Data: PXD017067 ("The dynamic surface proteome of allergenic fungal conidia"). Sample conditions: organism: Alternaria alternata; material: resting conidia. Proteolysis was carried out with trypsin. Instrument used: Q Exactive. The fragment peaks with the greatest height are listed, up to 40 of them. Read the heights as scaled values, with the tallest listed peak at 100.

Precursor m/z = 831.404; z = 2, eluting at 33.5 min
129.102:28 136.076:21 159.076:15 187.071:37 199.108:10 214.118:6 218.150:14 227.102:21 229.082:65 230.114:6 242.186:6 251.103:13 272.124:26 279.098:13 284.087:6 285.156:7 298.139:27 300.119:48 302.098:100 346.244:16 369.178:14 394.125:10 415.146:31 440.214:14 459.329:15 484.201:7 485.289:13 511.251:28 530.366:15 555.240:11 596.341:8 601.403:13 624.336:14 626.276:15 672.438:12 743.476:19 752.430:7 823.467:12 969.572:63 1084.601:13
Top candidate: (ac)-ADADYDPEAAAALKAK 0.99
Matched intensity: 91%
Bond coverage: 12 of 15
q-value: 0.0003
Source protein: Ribosomal protein S19 (AA0117_g3231, A0A177DAB4)
Protein positions: 2-17
Precursor neutral mass: 1660.793 Da
Assignments: 129.10 y1-H2O, 136.08 Imm-Y, 159.08 int. DA-CO, 187.07 int. DA, 199.11 int. PE-CO, 214.12 int. AAA, 218.15 y2, 227.10 int. PE, 229.08 b2, 242.19 int. LK, 251.10 int. DY-CO, 272.12 a3, 279.10 int. DY, 285.16 int. AAAA, 298.14 int. PEA, 300.12 b3, 302.10 int. DAD, 346.24 y3, 369.18 int. PEAA, 394.13 int. DYD, 415.15 b4, 440.21 int. PEAAA, 459.33 y4, 485.29 y10 2+, 511.25 int. PEAAAA, 530.37 y5, 601.40 y6, 624.34 y12 2+, 672.44 y7, 743.48 y8, 969.57 y10, 1084.60 y11